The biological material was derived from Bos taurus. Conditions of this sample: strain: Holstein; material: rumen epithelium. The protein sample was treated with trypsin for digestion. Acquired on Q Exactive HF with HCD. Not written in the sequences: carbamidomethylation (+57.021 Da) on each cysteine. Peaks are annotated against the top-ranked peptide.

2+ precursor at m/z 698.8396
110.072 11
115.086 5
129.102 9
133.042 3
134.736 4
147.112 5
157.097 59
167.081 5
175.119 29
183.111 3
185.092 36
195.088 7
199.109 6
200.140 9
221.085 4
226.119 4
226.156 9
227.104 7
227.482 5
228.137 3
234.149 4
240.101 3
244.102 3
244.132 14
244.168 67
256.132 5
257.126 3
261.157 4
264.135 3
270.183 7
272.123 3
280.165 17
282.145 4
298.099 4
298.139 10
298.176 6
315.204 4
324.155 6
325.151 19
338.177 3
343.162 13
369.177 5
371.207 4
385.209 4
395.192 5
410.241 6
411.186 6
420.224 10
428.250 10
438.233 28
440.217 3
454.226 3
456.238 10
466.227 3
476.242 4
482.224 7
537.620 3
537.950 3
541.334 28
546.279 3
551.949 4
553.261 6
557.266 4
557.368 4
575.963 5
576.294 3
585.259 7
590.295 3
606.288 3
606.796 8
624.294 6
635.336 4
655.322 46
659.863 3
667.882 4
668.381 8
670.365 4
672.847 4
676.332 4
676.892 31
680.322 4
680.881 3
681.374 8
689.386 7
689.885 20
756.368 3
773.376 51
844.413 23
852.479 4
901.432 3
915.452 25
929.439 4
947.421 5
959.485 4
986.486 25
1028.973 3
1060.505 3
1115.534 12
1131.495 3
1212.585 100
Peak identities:
175.119 y1
476.242 y4
676.332 y6
773.376 y7
844.413 y8
915.452 y9
986.486 y10
1115.534 y11
1212.585 y12
606.796 y12^2
655.322 y13^2
185.092 b2
282.145 b3
411.186 b4
482.224 b5
553.261 b6
624.294 b7
167.081 b2-18
264.135 b3-18
606.288 b7-18
157.097 a2
454.226 a5
199.109 internal PE-28
227.104 internal PE
272.123 internal EAA
298.139 internal PEA
324.155 internal PPE
343.162 internal EAAA
369.177 internal PEAA
395.192 internal PPEA
440.217 internal PEAAA
466.227 internal PPEAA
Best hit: SPPEAAAPAEETAR
Match confidence: high, 99%
Mass error: +1.2 ppm; Matched intensity: 51%; Backbone bonds with an ion: 10 of 13; Species: Bos taurus